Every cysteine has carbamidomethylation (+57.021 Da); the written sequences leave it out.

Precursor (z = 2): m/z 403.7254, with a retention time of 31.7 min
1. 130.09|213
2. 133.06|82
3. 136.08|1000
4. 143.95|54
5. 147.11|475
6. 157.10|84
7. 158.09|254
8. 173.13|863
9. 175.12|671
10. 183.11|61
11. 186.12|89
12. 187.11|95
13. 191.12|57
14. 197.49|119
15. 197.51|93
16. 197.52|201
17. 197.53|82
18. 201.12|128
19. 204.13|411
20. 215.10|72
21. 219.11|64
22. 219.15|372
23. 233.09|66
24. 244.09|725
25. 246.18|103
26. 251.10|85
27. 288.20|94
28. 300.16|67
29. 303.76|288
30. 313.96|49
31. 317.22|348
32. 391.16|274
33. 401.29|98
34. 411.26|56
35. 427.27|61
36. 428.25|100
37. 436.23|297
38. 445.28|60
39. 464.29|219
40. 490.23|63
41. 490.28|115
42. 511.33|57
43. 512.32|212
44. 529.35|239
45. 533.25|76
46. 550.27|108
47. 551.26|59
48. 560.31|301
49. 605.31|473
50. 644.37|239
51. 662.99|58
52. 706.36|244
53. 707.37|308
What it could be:
  VFDQIGK (secure)
Chemical formula: C37H59N9O11; Calculated monoisotopic mass: 805.4334 Da; Error: +3.5 ppm; Share of listed intensity explained: 29%; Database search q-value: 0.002; Source protein: Catalase (CAT, F7D854); Protein positions: 135-141; Species: Equus caballus; Stretches of unproven order: none
Assignments: 147.11 -> y1, 204.13 -> y2, 317.22 -> y3, 445.28 -> y4, 560.31 -> y5, 707.37 -> y6, 490.23 -> b4, 130.09 -> y1-NH3, 186.12 -> y2-H2O, 187.11 -> y2-NH3, 427.27 -> y4-H2O, 428.25 -> y4-NH3, 219.15 -> a2, 391.16 -> int FDQ

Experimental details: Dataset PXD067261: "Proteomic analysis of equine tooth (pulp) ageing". Source organism: Equus caballus. enzyme=trypsin. Note that the instrument was Q Exactive HF.